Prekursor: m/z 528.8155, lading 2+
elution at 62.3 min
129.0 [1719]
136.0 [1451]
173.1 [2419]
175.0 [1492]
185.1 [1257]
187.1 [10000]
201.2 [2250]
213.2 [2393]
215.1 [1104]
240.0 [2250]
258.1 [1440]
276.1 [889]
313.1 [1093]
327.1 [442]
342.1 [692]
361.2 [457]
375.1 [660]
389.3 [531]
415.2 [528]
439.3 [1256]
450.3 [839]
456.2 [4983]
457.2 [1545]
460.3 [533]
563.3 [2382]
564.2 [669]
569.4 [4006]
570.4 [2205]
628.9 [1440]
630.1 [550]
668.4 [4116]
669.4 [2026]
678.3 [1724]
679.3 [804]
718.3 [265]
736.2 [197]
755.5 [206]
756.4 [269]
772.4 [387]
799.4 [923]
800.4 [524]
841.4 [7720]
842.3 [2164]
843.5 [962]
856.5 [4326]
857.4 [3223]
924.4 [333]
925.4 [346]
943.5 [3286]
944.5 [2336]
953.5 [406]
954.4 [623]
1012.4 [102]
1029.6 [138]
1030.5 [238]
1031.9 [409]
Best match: LSGMVLPALR
How sure: 0.99
Molecular formula: C47H85N13O12S
Calculated monoisotopic mass: 1055.6161 Da
Cleavages seen: 7 of 9
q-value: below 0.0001
Peaks accounted for: 456.2 [y4]; 856.5 [y8]; 668.4 [y6]; 569.4 [y5]; 943.5 [y9]; 173.1 [a2]; 944.5 [y9 13C]; 201.2 [b2]; 240.0 [b3-18]; 669.4 [y6 13C]; 457.2 [y4 13C]; 175.0 [y1]; 258.1 [b3]; 439.3 [y4-17]; 799.4 [y7]; 460.3 [a5]; 389.3 [b4]; 800.4 [y7 13C]; 361.2 [a4]

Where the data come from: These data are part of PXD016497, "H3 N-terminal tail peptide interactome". Sampled organism(s): Xenopus laevis. Recorded for this sample: material: egg extract; extract: biotinylated H3.3 N-terminal tail peptide pull-down, streptavidin beads. The digestion used trypsin. Instrument used: Orbitrap Fusion. Fragmentation used: HCD. MS2 resolution: low (0.5 m/z tolerance).